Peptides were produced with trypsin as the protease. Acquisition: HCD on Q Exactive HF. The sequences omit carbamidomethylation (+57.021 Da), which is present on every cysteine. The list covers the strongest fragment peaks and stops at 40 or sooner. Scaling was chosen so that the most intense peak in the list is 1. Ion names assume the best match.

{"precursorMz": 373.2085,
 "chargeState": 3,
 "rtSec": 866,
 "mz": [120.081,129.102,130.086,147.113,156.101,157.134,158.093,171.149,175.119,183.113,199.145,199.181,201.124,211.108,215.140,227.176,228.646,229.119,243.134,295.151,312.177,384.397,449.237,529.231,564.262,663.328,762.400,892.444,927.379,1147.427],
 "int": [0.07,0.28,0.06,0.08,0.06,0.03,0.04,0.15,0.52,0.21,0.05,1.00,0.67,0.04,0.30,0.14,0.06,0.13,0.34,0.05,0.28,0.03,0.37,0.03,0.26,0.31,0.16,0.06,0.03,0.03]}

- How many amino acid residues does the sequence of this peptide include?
  9 residues long.

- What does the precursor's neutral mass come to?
  Neutral mass = 3 × (m/z − 1.00728) = 1116.604 Da.

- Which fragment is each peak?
  175.119 [y1] | 312.177 [y2] | 449.237 [y3] | 564.262 [y4] | 663.328 [y5] | 762.400 [y6] | 227.176 [b2] | 158.093 [y1-NH3] | 295.151 [y2-NH3] | 199.181 [a2] | 171.149 [internal VV-CO] | 199.145 [internal VV] | 201.124 [internal EV-CO] | 211.108 [internal EV-H2O] | 215.140 [internal IE-CO] | 229.119 [internal EV] | 243.134 [internal IE]

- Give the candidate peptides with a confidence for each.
  1. IIEVVDHHR, probability 99%

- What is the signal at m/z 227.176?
  m/z 227.176, ion b2, the first 2 residues (II), charge 1+.

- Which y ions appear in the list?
  y1, y2, y3, y4, y5 and y6.